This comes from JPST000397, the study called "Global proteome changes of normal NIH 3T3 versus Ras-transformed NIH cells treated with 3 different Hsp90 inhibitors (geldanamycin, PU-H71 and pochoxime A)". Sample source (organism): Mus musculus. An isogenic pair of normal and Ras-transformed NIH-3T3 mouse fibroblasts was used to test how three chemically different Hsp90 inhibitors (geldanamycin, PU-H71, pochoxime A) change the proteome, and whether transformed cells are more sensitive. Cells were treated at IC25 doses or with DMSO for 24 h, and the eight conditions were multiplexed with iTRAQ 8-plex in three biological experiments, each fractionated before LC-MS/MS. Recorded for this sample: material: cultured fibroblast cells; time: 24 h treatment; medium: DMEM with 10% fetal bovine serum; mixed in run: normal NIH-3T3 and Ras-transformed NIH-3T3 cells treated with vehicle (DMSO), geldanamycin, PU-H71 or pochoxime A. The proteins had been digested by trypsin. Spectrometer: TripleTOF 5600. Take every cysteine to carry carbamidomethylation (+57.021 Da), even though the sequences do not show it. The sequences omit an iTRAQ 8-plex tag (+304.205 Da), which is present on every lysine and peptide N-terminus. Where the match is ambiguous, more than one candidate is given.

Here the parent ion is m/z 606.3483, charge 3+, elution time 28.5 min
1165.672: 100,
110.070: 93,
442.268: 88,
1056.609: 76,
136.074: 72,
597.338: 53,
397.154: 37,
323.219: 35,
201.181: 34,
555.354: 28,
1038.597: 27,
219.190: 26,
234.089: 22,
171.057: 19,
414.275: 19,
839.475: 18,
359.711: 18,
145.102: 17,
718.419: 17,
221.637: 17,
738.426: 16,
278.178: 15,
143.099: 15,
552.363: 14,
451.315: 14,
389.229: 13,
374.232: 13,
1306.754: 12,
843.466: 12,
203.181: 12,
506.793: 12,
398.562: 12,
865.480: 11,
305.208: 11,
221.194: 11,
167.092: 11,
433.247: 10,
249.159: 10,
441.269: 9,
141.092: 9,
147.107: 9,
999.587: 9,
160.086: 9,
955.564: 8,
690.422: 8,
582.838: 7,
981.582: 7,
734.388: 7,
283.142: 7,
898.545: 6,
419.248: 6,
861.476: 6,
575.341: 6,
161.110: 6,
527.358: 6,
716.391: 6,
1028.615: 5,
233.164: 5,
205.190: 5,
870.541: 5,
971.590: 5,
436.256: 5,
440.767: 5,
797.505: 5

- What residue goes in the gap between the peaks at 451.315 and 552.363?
  Measured gap 101.048 versus residue mass 101.048: a match to threonine (T).

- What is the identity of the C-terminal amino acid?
  Lysine (K)

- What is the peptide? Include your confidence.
  HIYFITGETK, 0.99

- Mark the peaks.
  110.07 imm. H; 136.07 imm. Y; 221.64 b1++; 278.18 b2++; 305.21 intact tag; 359.71 b3++; 414.28 a1; 433.25 b4++; 442.27 b1; 451.32 y1; 527.36 a2; 552.36 y2; 555.35 b2; 690.42 a3; 718.42 b3; 738.43 y4; 839.48 y5; 865.48 b4

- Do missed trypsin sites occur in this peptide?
  Missed sites: 0.

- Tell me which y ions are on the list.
  y1, y2, y4 and y5.